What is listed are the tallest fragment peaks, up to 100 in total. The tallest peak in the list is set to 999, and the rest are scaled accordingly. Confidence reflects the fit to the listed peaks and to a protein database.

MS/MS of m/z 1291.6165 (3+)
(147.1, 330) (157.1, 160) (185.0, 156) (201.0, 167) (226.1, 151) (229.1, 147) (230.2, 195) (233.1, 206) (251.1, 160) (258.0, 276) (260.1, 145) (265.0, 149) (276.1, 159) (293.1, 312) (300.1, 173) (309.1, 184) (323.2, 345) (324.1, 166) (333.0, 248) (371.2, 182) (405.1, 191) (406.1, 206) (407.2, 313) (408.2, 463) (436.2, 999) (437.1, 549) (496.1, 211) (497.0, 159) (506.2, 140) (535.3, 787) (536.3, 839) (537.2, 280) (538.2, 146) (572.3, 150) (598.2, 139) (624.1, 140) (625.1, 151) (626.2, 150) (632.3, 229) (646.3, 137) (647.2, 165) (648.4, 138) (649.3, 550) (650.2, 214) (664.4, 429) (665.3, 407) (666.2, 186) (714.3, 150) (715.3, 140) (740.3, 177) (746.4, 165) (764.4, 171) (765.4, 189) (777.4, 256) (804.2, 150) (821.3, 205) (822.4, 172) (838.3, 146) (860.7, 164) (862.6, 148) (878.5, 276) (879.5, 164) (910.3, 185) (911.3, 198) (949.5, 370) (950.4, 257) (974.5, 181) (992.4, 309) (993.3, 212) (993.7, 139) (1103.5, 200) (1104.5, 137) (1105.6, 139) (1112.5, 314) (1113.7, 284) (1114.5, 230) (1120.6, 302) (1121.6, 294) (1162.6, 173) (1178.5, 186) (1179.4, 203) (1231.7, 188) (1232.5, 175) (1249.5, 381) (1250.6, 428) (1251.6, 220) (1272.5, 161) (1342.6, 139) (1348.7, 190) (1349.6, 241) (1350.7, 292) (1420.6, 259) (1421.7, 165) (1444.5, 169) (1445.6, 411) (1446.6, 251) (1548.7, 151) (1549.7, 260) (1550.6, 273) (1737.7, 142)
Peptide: [Carbamidomethyl]-ATPPQIVNGDQYC[Carbamidomethyl]GDYELFVEAVEQNTLQEFLK
ID confidence: 55%
Measured neutral mass: 3871.828 Da
Labelled peaks:
y1	147.1
b2	230.2
y2	260.1
b3-18	309.1
y3	407.2
y4	536.3
y4 isotope	537.2
b6-18 or y5-17	647.2
y5	664.4
b7-18	746.4
b7	764.4
y6	777.4
y7 or b8	878.5
y8-18 or b17-18^2	974.5
y8	992.4
y8 isotope	993.3
y9-17	1103.5
y9-17 isotope	1104.5
y9	1120.6
b11	1178.5
y10	1249.5
y11	1348.7
y13 or b27^2	1548.7

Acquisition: Digestion of the proteins employed trypsin. The technique used to fragment the peptides was HCD. Fragment m/z values are accurate only to about 0.5.